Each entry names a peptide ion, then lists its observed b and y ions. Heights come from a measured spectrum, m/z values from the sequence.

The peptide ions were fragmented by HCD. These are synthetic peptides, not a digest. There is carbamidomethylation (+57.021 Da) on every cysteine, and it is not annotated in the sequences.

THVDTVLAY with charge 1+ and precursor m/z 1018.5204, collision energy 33
239.114; 100 b2
338.182; 67 b3
453.209; 40 b4
554.257; 51 b5
653.325; 53 b6
766.409; 33 b7
837.446; 18 b8
917.473; 2 y8

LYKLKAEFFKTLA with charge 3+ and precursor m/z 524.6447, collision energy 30
203.139; 14 y2
277.155; 16 b2
290.179; 1 y5++
304.187; 5 y3
323.718; 2 b5++
359.237; 3 b6++
363.713; 3 y6++
405.250; 7 b3
423.758; 6 b7++
432.282; 10 y4
497.292; 6 b8++
518.334; 8 b4
527.800; 13 y9++
570.826; 2 b9++
579.350; 16 y5
584.342; 23 y10++
634.874; 12 b10++
646.429; 2 b5
648.390; 100 y11++
685.398; 28 b11++
726.419; 12 y6
729.921; 51 y12++
741.940; 3 b12++
846.508; 3 b7
855.461; 4 y7
926.498; 8 y8
993.577; 5 b8
1054.593; 5 y9
1140.645; 3 b9
1167.677; 4 y10

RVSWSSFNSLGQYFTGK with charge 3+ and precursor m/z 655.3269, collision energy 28
147.113; 2 y1
204.134; 8 y2
256.177; 2 b2
305.182; 18 y3
372.190; 2 y6++
452.250; 12 y4
457.243; 2 y8++
526.251; 28 b9++
529.288; 6 b4
615.314; 17 y5
616.320; 14 b5
703.352; 29 b6
743.372; 10 y6
800.394; 100 y7
850.421; 23 b7
913.478; 17 y8
964.464; 13 b8
1000.510; 14 y9
1051.496; 22 b9
1114.553; 8 y10
1164.580; 2 b10

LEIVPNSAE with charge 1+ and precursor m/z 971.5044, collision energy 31
148.060; 3 y1
219.098; 2 y2
243.134; 40 b2
306.130; 2 y3
356.218; 29 b3
420.173; 4 y4
455.286; 3 b4
517.225; 100 y5
616.294; 9 y6

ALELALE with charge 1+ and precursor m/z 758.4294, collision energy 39
148.060; 5 y1
185.128; 81 b2
261.145; 17 y2
314.171; 100 b3
332.182; 2 y3
427.255; 32 b4
445.266; 2 y4
498.292; 20 b5
611.376; 2 b6